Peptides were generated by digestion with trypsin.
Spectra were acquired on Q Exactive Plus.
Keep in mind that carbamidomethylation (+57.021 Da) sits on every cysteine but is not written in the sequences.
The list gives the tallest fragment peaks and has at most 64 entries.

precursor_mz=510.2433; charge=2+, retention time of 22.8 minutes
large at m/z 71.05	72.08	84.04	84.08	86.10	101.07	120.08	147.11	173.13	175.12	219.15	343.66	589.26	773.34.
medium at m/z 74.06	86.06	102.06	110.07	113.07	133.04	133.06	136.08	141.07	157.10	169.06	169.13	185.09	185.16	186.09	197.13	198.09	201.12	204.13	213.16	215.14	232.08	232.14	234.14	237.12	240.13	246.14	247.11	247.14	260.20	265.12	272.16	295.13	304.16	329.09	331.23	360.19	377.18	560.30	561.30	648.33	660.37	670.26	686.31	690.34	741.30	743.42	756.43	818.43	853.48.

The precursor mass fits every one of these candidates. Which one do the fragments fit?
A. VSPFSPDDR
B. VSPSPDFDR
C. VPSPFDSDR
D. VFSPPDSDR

Option D.

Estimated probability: 99%
Assigned peaks: immonium V (72.08), immonium F (120.08), y1 (175.12), a2 (219.15), b2 (247.14), y5 2+ (295.13), y6 2+ (343.66), y3 (377.18), y5 (589.26), y6 (686.31), y7 (773.34)